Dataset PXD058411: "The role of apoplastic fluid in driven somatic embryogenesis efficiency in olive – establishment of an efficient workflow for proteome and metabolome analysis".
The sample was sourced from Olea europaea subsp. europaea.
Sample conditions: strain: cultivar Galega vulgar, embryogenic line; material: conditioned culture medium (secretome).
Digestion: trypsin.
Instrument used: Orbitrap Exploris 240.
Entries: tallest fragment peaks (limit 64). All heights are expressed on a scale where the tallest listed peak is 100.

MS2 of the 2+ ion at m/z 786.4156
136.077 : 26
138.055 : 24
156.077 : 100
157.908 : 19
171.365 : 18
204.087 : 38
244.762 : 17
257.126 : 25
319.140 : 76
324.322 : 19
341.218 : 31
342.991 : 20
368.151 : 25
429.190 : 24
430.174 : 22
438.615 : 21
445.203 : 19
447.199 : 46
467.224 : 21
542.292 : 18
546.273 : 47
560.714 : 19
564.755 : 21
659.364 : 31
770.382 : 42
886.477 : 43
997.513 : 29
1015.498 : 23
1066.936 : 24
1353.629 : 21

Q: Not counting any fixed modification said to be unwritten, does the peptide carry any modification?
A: No modification to report.

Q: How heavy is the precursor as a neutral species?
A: First m/z − 1.00728, then × 2: 1570.817 Da.

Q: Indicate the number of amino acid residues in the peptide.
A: Peptide length = 13 residues.

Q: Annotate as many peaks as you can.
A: 136.077 [immonium Y]; 156.077 [y1]; 257.126 [internal-QQ]; 319.140 [y2]; 341.218 [internal-VQL]; 429.190 [y3-H2O]; 430.174 [y3-NH3]; 445.203 [internal-STQQ]; 447.199 [y3]; 546.273 [y4]; 770.382 [y6-NH3]; 886.477 [y7]; 997.513 [y8-NH3]

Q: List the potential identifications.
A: LSTQQQVQLVQYH
Probability correct: 0.99

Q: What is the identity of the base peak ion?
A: Ion: y1. m/z: 156.077. Corresponds to the last residue (H), charge 1+.

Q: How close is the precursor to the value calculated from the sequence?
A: The m/z should be 786.4125 in theory, so the error is +4.0 ppm.

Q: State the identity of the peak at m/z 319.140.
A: The peak at m/z 319.140 belongs to y2, i.e. the last 2 residues (YH), charge 1+.